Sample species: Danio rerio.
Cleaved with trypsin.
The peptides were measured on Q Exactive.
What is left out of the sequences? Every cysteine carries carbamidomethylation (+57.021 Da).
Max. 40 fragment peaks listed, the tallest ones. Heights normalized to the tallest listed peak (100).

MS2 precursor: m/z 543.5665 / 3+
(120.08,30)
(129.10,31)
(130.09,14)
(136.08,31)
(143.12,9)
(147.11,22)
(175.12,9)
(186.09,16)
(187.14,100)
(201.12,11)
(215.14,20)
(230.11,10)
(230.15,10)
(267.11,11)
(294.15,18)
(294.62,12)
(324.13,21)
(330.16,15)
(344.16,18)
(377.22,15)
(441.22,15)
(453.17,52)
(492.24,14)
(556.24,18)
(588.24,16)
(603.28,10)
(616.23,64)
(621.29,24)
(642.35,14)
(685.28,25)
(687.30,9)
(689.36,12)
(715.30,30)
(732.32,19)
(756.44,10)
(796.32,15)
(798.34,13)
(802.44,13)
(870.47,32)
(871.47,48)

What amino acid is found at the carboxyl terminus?
Lysine, written K.

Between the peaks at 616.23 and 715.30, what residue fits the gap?
The observed gap, 99.07, agrees with the residue mass of valine (V), 99.07.

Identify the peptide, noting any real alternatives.
#1 ADHEYVTQEDFM(ox)K: 0.99

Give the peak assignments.
y1 147.11; y2 294.15; y3 441.22; y4 556.24; y5 685.28; b3 324.13; b4 453.17; b5 616.23; b6 715.30; y1-H2O 129.10; y1-NH3 130.09; y2-CH4SO 230.15; y3-CH4SO 377.22; y4-CH4SO 492.24; y5-CH4SO 621.29; y6-NH3 796.32; b7-H2O 798.34; a5 588.24; int VT 201.12; int TQ 230.11; int HE 267.11; immonium F 120.08; immonium Y 136.08

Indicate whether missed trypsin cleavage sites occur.
None were missed.

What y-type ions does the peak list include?
y1, y2, y3, y4 and y5.

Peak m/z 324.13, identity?
The signal at m/z 324.13 is annotated b3: the first 3 residues (ADH), charge 1+.